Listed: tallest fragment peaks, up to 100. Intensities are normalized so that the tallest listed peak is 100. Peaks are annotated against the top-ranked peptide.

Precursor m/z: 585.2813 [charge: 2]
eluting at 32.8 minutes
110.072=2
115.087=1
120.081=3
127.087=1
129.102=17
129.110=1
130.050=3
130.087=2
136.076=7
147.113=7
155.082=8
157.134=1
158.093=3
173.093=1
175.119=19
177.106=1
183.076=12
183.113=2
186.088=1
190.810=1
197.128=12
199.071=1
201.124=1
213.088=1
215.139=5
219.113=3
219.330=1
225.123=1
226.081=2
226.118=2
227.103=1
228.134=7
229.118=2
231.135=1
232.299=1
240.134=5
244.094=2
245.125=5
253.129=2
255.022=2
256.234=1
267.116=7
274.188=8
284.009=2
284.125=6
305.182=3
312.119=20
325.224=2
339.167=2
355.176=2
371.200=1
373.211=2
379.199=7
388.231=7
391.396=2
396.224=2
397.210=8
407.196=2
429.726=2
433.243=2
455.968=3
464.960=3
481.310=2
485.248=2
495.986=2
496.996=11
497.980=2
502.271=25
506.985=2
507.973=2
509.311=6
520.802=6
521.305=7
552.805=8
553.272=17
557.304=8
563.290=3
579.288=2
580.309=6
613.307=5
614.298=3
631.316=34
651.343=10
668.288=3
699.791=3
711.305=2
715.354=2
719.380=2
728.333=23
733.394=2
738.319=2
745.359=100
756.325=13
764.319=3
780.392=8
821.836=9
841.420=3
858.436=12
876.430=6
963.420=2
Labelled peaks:
y(1) +R 175.119
y(2) +V 274.188
y(3) +N 388.231
y(4) +N 502.271
y(5) +E 631.316
y(6) +N 745.359
y(7) +I 858.436
y(7)^2 429.726
b(2) +[-17.0265]-QA 183.076
b(3) +E 312.119
b(6) +INE 668.288
y(1)-NH3 158.093
y(3)-NH3 371.200
y(4)-NH3 485.248
y(5)-H2O 613.307
y(6)-NH3 728.333
y(7)-NH3 841.420
b(4)-H2O 407.196
b(7)-H2O 764.319
a(2) 155.082
a(3) 284.125
int NE-H2O 226.081
int IN 228.134
int NE 244.094
Peptide: [-17.0265]-QAEINENNVR 0.99
Chemical formula: C47H76N16O19 | Calculated mass: 1168.5473 Da | Backbone bonds with an ion: 8 of 9 | Neutral mass: 1168.548 Da | Residues the ladder does not order: Q1-A2

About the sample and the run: Species sampled: Homo sapiens. The peptides come from proteins digested with trypsin. MS/MS fragmentation: HCD.